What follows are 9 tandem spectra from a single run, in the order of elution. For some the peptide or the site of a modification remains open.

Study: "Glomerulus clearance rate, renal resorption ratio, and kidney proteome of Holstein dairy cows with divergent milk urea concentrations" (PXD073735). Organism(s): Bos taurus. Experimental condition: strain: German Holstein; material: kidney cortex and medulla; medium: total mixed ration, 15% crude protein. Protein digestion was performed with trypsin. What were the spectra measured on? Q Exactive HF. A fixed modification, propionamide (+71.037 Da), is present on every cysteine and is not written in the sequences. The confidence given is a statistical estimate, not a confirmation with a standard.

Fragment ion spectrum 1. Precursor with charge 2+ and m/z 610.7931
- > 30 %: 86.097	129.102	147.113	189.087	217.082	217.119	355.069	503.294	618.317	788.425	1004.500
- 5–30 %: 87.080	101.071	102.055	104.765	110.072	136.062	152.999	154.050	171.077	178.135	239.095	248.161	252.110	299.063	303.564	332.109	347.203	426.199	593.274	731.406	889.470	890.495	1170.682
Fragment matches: 347.20 is y3, 503.29 is y5, 618.32 is y6, 731.41 is y7, 788.43 is y8, 889.47 is y9, 1004.50 is y10, 217.08 is b2, 332.11 is b3, 189.09 is a2, 86.10 is immonium L/I, 102.06 is immonium E
Putative peptide: SEDTGLDGVATR
Confidence: very high, 99%
Monoisotopic mass: 1219.5681 Da | Bond coverage: 7 of 11 | Organism: Bos taurus | Order not shown by the fragments: S1-E2, G8-V9, A10-R12

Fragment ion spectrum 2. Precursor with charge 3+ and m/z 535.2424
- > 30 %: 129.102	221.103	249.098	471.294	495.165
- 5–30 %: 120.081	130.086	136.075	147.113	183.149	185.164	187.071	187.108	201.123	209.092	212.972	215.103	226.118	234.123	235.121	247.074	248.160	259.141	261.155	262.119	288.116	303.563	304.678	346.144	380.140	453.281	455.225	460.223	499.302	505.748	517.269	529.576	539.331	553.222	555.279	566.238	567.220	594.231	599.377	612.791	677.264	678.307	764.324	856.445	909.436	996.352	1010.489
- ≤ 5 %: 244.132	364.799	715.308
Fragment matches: 147.11 is y1, 261.16 is y2, 471.29 is y4, 304.68 is y5(2+), 909.44 is y8, 455.23 is y8(2+), 1010.49 is y9, 505.75 is y9(2+), 555.28 is y10(2+), 612.79 is y11(2+), 678.31 is y12(2+), 249.10 is b2, 380.14 is b3, 495.17 is b4, 594.23 is b5, 567.22 is b10(2+), 129.10 is y1-H2O, 130.09 is y1-NH3, 244.13 is y2-NH3, 453.28 is y4-H2O, 677.26 is b6-H2O, 221.10 is a2, 566.24 is a5, 529.58 is prec-NH3(3+), 187.07 is internal-GE, 187.11 is internal-DV-CO, 201.12 is internal-VT, 215.10 is internal-DV, 235.12 is internal-HP, 247.07 is internal-MD, 288.12 is internal-TGE, 346.14 is internal-MDV
Putative peptide: (-17.03)-QHMDVTGEDHPLNK
Confidence: very high, 99%
Monoisotopic mass: 1602.7097 Da | Bond coverage: 9 of 13 | Order not shown by the fragments: Q1-H2, G7-D9, P11-L12

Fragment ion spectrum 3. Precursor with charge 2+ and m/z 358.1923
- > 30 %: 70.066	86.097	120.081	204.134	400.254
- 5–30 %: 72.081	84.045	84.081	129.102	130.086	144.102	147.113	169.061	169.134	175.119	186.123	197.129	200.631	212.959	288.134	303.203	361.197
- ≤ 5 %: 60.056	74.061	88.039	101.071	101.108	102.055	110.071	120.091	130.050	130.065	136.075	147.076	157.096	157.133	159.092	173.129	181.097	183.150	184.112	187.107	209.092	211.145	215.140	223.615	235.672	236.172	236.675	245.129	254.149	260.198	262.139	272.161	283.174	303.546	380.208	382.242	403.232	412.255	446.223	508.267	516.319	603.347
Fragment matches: 147.11 is y1, 204.13 is y2, 303.20 is y3, 400.25 is y4, 200.63 is y4(2+), 169.06 is b2, 129.10 is y1-H2O, 130.09 is y1-NH3, 186.12 is y2-H2O, 187.11 is y2-NH3, 382.24 is y4-H2O, 84.05 is a1, 288.13 is a3, 157.10 is internal-VG, 169.13 is internal-PV-CO, 197.13 is internal-PV, 245.13 is internal-FP, 254.15 is internal-PVG, 70.07 is immonium P, 72.08 is immonium V, 84.08 is immonium K-NH3, 101.07 is immonium Q, 101.11 is immonium K, 120.08 is immonium F
Putative peptide: (-17.03)-QGFPVGK
Confidence: very high, 98%
Monoisotopic mass: 714.3701 Da | Bond coverage: 5 of 6 | Organism: Bos taurus | Order not shown by the fragments: Q1-G2

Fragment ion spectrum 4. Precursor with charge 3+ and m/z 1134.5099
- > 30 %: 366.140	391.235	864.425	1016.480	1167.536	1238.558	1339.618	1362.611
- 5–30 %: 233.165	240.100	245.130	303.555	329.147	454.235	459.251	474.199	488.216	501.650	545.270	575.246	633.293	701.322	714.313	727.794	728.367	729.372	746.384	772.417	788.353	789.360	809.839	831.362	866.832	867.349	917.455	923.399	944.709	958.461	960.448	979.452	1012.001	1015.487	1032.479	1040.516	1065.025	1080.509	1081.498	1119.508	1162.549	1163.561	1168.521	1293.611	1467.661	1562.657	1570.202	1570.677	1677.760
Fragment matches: 391.24 is y3, 864.43 is y8, 979.45 is y9, 1080.51 is y10, 1167.54 is y11, 1238.56 is y12, 1339.62 is y13, 1467.66 is y14, 488.22 is b5, 788.35 is b8, 1032.48 is b10, 1362.61 is b13, 1677.76 is b16, 545.27 is y5-H2O, 789.36 is y15-H2O(2+), 245.13 is internal-PF, 329.15 is internal-AEQ, 474.20 is internal-PFGGD, 575.25 is internal-PFQSD, 701.32 is internal-PFAEQQ
Putative peptide: GADPFKGDPFQSDPFAEQQTASTDPFGGDPFK
Confidence: high, 90%
Monoisotopic mass: 3400.5160 Da | Bond coverage: 13 of 31 | Organism: Bos taurus | Order not shown by the fragments: G1-F5, K6-D8, P9-F10, Q11-D13, P14-A16, E17-Q18, P25-D29, P30-K32

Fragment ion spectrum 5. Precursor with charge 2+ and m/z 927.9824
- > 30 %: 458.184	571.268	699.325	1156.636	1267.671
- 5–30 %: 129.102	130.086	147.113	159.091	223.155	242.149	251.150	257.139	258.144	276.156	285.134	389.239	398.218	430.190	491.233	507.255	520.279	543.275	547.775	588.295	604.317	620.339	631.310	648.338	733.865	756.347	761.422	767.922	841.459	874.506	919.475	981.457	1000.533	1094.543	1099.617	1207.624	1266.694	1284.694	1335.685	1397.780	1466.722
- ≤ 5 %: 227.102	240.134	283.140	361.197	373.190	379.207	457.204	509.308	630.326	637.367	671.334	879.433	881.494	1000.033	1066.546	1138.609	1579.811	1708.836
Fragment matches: 147.11 is y1, 276.16 is y2, 389.24 is y3, 520.28 is y4, 648.34 is y5, 761.42 is y6, 874.51 is y7, 1099.62 is y9, 1156.64 is y10, 1284.69 is y11, 1397.78 is y12, 767.92 is y13(2+), 841.46 is y14(2+), 458.18 is b3, 571.27 is b4, 699.33 is b5, 756.35 is b6, 981.46 is b8, 491.23 is b8(2+), 1094.54 is b9, 547.78 is b9(2+), 1207.62 is b10, 604.32 is b10(2+), 1335.69 is b11, 1466.72 is b12, 733.87 is b12(2+), 1579.81 is b13, 1708.84 is b14, 129.10 is y1-H2O, 130.09 is y1-NH3, 258.14 is y2-H2O, 630.33 is y5-H2O, 631.31 is y5-NH3, 1266.69 is y11-H2O, 1267.67 is y11-NH3, 430.19 is a3, 543.28 is a4, 671.33 is a5, 1066.55 is a9, 919.48 is prec-NH3(2+), 223.16 is internal-HL-CO, 242.15 is internal-LQ, 251.15 is internal-HL, 257.14 is internal-FH-CO, 283.14 is internal-QGP, 285.13 is internal-FH, 373.19 is internal-LQM, 379.21 is internal-HLQ, 398.22 is internal-FHL
Putative peptide: (+42.01)-MFHLQGPQLLQMLEK
Confidence: very high, 99%
Monoisotopic mass: 1853.9532 Da | Bond coverage: 13 of 14 | Order not shown by the fragments: P7-Q8

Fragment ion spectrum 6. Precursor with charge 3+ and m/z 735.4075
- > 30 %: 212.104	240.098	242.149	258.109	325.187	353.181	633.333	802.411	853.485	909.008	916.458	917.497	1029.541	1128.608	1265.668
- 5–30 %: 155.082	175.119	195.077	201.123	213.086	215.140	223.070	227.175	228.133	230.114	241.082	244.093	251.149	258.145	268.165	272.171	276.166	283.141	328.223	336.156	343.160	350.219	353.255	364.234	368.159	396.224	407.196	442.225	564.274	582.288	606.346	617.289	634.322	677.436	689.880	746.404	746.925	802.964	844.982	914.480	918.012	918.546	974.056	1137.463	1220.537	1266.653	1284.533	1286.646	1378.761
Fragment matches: 407.20 is y3, 634.32 is y5, 353.18 is y6(2+), 802.41 is y7, 916.46 is y8, 1029.54 is y9, 1128.61 is y10, 1265.67 is y11, 633.33 is y11(2+), 1378.76 is y12, 689.88 is y12(2+), 802.96 is y14(2+), 853.49 is y15(2+), 974.06 is y17(2+), 258.11 is b2, 258.15 is y2-H2O, 617.29 is y5-NH3, 844.98 is y15-NH3(2+), 909.01 is y16-NH3(2+), 240.10 is b2-H2O, 241.08 is b2-NH3, 582.29 is b5-H2O, 230.11 is a2, 212.10 is internal-NP, 215.14 is internal-TL, 227.18 is internal-LI, 228.13 is internal-LN, 242.15 is internal-QL, 251.15 is internal-LH, 283.14 is internal-NPA, 325.19 is internal-LNP, 328.22 is internal-TLI, 350.22 is internal-LHV, 364.23 is internal-ILH, 396.22 is internal-LNPA
Putative peptide: EQLQTLILHVLNPANLMEK
Confidence: very high, 99%
Monoisotopic mass: 2203.2035 Da | Bond coverage: 12 of 18 | Organism: Bos taurus | Order not shown by the fragments: E1-Q2, L3-Q4, N15-L16, M17-K19

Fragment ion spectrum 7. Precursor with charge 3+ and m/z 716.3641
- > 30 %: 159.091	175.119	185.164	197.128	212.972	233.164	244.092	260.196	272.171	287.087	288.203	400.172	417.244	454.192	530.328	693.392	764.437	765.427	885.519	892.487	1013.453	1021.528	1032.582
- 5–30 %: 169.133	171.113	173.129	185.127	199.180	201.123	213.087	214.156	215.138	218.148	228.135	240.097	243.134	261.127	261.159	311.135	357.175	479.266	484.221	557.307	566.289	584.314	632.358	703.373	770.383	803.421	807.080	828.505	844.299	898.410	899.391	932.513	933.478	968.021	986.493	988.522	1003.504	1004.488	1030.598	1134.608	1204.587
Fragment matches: 175.12 is y1, 288.20 is y2, 417.24 is y3, 530.33 is y4, 693.39 is y5, 764.44 is y6, 892.49 is y7, 1021.53 is y8, 1134.61 is y9, 770.38 is b6, 454.19 is b4-NH3, 566.29 is b5-H2O, 214.16 is a2, 215.14 is internal-IE-CO, 228.14 is internal-LN, 243.13 is internal-IE, 244.09 is internal-DQ, 357.18 is internal-DQI, 159.09 is immonium W
Putative peptide: QLNDLWDQIEQAYLELR
Confidence: very high, 99%
Monoisotopic mass: 2146.0695 Da | Bond coverage: 10 of 16 | Organism: Bos taurus | Order not shown by the fragments: Q1-W6, D7-Q8

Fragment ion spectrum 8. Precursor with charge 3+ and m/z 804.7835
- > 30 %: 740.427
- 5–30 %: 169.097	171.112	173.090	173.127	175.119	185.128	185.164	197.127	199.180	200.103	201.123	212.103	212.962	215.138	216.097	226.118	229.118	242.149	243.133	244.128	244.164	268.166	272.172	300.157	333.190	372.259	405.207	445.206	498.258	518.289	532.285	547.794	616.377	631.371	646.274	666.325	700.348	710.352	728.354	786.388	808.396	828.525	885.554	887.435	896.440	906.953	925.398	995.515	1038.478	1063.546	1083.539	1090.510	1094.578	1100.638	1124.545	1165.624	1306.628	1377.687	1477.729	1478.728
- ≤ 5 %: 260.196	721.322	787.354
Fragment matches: 333.19 is y2, 616.38 is y5, 828.53 is y7, 885.55 is y8, 1100.64 is y10, 728.35 is b6, 896.44 is b8, 995.52 is b9, 498.26 is b9(2+), 1094.58 is b10, 547.79 is b10(2+), 1165.62 is b11, 710.35 is b6-H2O, 268.17 is internal-VPA
Putative peptide: KEENQVPAVVAFSQGLVGLIWK
Confidence: high, 90%
Monoisotopic mass: 2411.3213 Da | Bond coverage: 10 of 21 | Organism: Bos taurus | Order not shown by the fragments: K1-V6, P7-A8, S13-Q14, L16-V17, G18-I20, W21-K22

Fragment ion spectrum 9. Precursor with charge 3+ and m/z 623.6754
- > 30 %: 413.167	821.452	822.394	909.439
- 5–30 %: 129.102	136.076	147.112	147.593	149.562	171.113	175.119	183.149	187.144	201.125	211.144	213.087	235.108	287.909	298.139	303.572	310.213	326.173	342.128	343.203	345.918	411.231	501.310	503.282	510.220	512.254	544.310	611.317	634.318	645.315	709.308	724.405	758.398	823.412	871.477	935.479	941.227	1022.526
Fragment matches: 147.11 is y1, 512.25 is y4, 611.32 is y5, 724.41 is y6, 821.45 is y7, 411.23 is y7(2+), 709.31 is b6, 822.39 is b7, 935.48 is b8, 129.10 is y1-H2O, 758.40 is b7-CH4SO, 871.48 is b8-CH4SO, 310.21 is internal-PLV, 544.31 is internal-PLVYA, 136.08 is immonium Y
Putative peptide: MLLM(+15.99)M(+15.99)GLLLPLVYAMK
Confidence: low, 45%
Not ruled out: M(+15.99)LLM(+15.99)MGLLLPLVYAMK (very low, 30%); M(+15.99)LLMM(+15.99)GLLLPLVYAMK (very low, 25%)
The doubt is over which residue is modified.
Organism: Bos taurus